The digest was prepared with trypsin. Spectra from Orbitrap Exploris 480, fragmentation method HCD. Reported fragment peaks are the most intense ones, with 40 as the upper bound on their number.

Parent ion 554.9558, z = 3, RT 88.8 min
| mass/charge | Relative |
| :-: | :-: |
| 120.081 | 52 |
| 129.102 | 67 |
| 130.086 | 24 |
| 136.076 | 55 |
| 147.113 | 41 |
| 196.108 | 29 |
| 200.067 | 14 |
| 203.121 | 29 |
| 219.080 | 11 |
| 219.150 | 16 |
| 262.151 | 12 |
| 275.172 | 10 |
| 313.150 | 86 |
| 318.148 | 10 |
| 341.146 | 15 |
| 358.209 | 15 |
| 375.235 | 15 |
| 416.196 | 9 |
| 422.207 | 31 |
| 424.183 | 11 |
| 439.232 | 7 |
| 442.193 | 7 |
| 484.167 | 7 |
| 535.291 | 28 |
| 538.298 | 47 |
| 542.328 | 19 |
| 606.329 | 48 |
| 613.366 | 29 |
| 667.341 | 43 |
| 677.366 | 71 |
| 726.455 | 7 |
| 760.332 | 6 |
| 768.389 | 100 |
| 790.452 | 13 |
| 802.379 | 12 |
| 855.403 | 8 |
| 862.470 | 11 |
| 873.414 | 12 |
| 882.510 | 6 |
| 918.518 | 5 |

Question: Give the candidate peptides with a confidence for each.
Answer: {"MVGQLSEGAIAAIM(ox)QK": "99%"}

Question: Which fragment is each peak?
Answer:
- y6, 677.366
- y1-H2O, 129.102
- y5, 606.329
- y1, 147.113
- y3, 422.207
- a2, 203.121
- y6-CH4SO, 613.366
- y4, 535.291
- y1-NH3, 130.086
- y5-CH4SO, 542.328
- y3-CH4SO, 358.209
- y7, 790.452
- b8, 802.379
- b9, 873.414
- y2, 275.172
- b4, 416.196
- b9-H2O, 855.403
- y7-CH4SO, 726.455
- y9, 918.518